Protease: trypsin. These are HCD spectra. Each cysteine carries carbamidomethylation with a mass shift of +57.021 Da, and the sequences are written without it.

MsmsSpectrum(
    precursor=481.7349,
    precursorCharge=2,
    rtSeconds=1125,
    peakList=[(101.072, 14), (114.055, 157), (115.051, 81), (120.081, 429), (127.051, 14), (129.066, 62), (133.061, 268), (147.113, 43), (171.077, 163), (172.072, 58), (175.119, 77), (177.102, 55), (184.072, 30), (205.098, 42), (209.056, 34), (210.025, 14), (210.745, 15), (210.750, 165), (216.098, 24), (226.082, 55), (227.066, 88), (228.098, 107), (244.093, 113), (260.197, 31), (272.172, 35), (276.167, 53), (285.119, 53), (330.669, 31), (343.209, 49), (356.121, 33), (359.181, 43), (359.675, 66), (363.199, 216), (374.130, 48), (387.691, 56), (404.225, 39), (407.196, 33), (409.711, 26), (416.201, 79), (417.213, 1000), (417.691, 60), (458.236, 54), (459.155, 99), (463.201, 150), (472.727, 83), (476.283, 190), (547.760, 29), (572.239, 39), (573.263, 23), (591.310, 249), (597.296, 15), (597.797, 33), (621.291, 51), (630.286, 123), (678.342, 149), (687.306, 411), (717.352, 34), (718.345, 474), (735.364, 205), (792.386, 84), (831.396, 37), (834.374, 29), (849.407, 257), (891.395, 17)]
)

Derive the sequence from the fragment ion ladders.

The precursor sits at m/z 481.7349 with charge 2+, so the neutral mass is 961.455 Da.

Here is the y series, read from the C-terminus and starting from water plus a proton (19.018):
y1 175.119: +156.101 = R
y2 276.167: +101.048 = T
y3 363.199: +87.032 = S
y4 476.283: +113.084 = L/I
y5 591.310: +115.027 = D
y6 678.342: +87.032 = S
y7 735.364: +57.022 = G
y8 792.386: +57.022 = G
y9 849.407: +57.021 = G
MH+ minus the last y ion: 113.06 = A with the terminal +42.01

b fragments, read from the N-terminus, starting with one proton (1.007):
b1 114.055: +113.048 = A with the terminal +42.01
b2 171.077: +57.022 = G
b3 228.098: +57.021 = G
b4 285.119: +57.021 = G

The peptide in the match is [Acetyl]-AGGGSDLSTR, at 961.446 Da by calculation. Telling L from I takes more than these masses.

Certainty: 0.90
Interpreted peaks: b1 (114.055), int(GG) (115.051), b2 (171.077), int(GGG) (172.072), y1 (175.119), b3 (228.098), y2 (276.167), b4 (285.119), y6-H2O^2+ (330.669), y7-H2O^2+ (359.181), y7-NH3^2+ (359.675), y3 (363.199), y8-H2O^2+ (387.691), y9-H2O^2+ (416.201), parent-H2O^2+ (472.727), y4 (476.283), y5 (591.310), y6 (678.342), y7-H2O (717.352), y7 (735.364), y8 (792.386), y9-H2O (831.396), y9 (849.407)